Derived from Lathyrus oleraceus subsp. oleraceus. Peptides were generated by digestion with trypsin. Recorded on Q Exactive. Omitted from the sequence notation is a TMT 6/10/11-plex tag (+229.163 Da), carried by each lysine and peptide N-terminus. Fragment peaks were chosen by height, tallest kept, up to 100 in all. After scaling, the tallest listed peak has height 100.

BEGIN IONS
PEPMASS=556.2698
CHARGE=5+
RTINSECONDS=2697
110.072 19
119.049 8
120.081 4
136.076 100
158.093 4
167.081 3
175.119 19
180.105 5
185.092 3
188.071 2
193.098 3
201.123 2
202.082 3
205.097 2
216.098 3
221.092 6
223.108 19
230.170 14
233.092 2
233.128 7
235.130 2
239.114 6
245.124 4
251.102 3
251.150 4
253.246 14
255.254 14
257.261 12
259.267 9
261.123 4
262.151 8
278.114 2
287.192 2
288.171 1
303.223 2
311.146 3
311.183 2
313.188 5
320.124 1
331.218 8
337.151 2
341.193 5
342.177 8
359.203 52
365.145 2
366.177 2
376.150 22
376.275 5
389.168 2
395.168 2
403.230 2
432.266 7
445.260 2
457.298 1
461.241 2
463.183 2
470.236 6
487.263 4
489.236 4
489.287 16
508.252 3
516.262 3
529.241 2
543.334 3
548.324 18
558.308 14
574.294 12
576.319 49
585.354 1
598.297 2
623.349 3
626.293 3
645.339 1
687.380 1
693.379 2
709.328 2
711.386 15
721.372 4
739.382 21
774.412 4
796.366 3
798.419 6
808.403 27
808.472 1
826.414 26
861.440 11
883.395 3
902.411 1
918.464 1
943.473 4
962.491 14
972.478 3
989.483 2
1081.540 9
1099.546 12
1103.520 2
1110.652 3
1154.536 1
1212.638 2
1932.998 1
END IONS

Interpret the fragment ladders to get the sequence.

With a charge of 5+, the precursor at m/z 556.2698 amounts to 2776.313 Da as a neutral molecule.

Reading from the C-terminal end, the y series starts at water plus a proton (19.018):
y1 175.119: +156.101 = R
y2 262.151: +87.032 = S
y3 359.203: +97.052 = P
y4 487.263: +128.060 = Q
y5 574.294: +87.031 = S
y6 687.380: +113.086 = L/I
y7 774.412: +87.032 = S
y8 861.440: +87.028 = S
y9 962.491: +101.051 = T
y10 1099.546: +137.055 = H
y11 1212.638: +113.092 = L/I
How far from the last y ion to MH+? 1564.68 = a stretch that the mass alone does not identify

b series (read from the N-terminus; start 1.007, a proton):
b1 331.218: +330.211 = T with the terminal +229.16
b2 432.266: +101.048 = T
b3 489.287: +57.021 = G
b4 576.319: +87.032 = S
b5 739.382: +163.063 = Y
b6 826.414: +87.032 = S
b7 989.483: +163.069 = Y
b? 1103.520: +114.037 = maybe N, or G + G

From b 1103.520, y 1212.638 and the neutral mass: 462.17 = a stretch that the mass alone does not identify

Result: TTGSYSY[114.037][462.17]LHTSSLSQPSR, incomplete where a mass is shown. L stands for leucine or isoleucine, which have the same mass.

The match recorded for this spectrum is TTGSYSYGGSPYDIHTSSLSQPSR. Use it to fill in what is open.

GG weighs 114.043, for the gap of 114.037.
SPYD weighs 462.175, for the gap of 462.17.
Peptide mass: 2776.314 Da (calculated).

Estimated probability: 0.99
Fragment matches:
- y1 +R, 175.119
- y2 +S, 262.151
- y3 +P, 359.203
- y3^2, 180.105
- y4 +Q, 487.263
- y5 +S, 574.294
- y6 +L, 687.380
- y7 +S, 774.412
- y8 +S, 861.440
- y9 +T, 962.491
- y10 +H, 1099.546
- y11 +I, 1212.638
- b1 +T, 331.218
- b2 +T, 432.266
- b3 +G, 489.287
- b4 +S, 576.319
- b5 +Y, 739.382
- b6 +S, 826.414
- b7 +Y, 989.483
- b9 +GG, 1103.520
- y1-NH3, 158.093
- y2-NH3, 245.124
- y3-H2O, 341.193
- y3-NH3, 342.177
- y4-NH3, 470.236
- y4-H2O^2, 235.130
- y10-H2O, 1081.540
- b4-H2O, 558.308
- b5-H2O, 721.372
- b6-H2O, 808.403
- a1, 303.223
- a4, 548.324
- a5, 711.386
- a6, 798.419
- int. SP-H2O, 167.081
- int. SP, 185.092
- int. YG-CO, 193.098
- int. SL, 201.123
- int. GGS, 202.082
- int. SQ, 216.098
- int. YG, 221.092
- int. SY-CO, 223.108
- int. SY-H2O, 233.092
- int. PY-CO, 233.128
- int. HT, 239.114
- int. SY, 251.102
- int. IH, 251.150
- int. PY, 261.123
- int. YGG, 278.114
- int. SYGG, 365.145
- int. DIH, 366.177
- int. PYD, 376.150
- int. SPYD, 463.183
- int. PYDI, 489.236
- int. YDIH, 529.241
- int. PYDIH, 626.293
- H immonium, 110.072
- Y immonium, 136.076
- tag ion, 230.170